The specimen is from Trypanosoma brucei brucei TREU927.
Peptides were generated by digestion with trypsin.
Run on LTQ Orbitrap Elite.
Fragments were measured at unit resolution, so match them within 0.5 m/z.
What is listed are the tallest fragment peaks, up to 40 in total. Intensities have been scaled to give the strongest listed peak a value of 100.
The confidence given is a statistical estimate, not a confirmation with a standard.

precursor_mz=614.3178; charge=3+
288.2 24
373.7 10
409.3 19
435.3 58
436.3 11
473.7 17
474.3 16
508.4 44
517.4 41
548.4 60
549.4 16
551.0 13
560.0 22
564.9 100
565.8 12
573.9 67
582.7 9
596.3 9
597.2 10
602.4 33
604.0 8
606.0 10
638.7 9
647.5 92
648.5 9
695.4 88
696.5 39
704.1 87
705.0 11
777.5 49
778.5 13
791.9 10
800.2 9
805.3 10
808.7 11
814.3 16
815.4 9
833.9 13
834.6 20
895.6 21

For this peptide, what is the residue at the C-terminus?
Residue: arginine (R).

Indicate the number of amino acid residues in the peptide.
The peptide has 15 residues.

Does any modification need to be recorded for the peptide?
Modifications to report: none.

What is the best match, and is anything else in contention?
DHHIDQAESLFLFIR
Confidence: 99%

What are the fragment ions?
288.2 -> y2; 435.3 -> y3; 548.4 -> y4; 695.4 -> y5; 808.7 -> y6; 895.6 -> y7; 373.7 -> b6^2+; 409.3 -> b7^2+; 473.7 -> b8^2+; 517.4 -> b9^2+; 573.9 -> b10^2+; 647.5 -> b11^2+; 704.1 -> b12^2+; 777.5 -> b13^2+; 833.9 -> b14^2+; 508.4 -> b9-H2O^2+; 564.9 -> b10-H2O^2+; 436.3 -> y3 isotope; 549.4 -> y4 isotope; 696.5 -> y5 isotope

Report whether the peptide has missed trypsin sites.
Zero.

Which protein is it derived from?
Uncharacterized protein (Tb04.2H8.1250, Q583V6), residues 403 to 417.

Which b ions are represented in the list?
b6, b7, b8, b9, b10, b11, b12, b13 and b14.

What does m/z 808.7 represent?
The signal at m/z 808.7 corresponds to y6, namely the last 6 residues (LFLFIR), charge 1+.